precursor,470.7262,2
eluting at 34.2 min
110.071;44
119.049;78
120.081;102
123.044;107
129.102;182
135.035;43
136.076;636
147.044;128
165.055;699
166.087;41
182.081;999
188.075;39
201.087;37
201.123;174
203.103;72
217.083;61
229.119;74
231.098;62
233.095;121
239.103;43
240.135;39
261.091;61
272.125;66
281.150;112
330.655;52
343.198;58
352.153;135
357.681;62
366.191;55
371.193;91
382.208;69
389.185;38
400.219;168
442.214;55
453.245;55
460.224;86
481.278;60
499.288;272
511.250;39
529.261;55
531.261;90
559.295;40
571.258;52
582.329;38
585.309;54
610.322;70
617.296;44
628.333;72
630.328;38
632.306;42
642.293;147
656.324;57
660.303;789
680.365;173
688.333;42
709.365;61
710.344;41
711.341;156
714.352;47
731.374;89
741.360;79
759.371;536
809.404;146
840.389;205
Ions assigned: 136.076 immonium Y, 182.081 y1, 201.087 int AE, 201.123 int EV-28, 229.119 int EV, 233.095 a2, 261.091 b2, 272.125 int AAE, 281.150 y2, 330.655 b6(2+), 371.193 int AAEV, 389.185 b3, 400.219 int EKAA, 442.214 b4-18, 460.224 b4, 531.261 b5, 632.306 a6, 642.293 b6-18, 660.303 b6, 680.365 y6, 731.374 a7, 741.360 b7-18, 759.371 b7, 809.404 y7
Possible identities: {"MEKAAEVY": "99%"}
Mass error: +0.7 ppm; Cleavages seen: 7 of 7; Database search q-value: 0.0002; Protein: Hepatoma-derived growth factor-related protein 2 (HDGFL2, Q7Z4V5); Order not fixed by the main ion series: none

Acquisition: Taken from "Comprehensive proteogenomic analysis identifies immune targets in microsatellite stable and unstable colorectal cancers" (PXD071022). The sample material stems from Homo sapiens. Conditions of this sample: material: primary tumor tissue (large intestine); clinical group: colorectal adenocarcinoma; extract: HLA class I peptides (W6/32 immunoprecipitation). The analysis was done without digesting the sample with a protease. Acquisition was done on Orbitrap Ascend.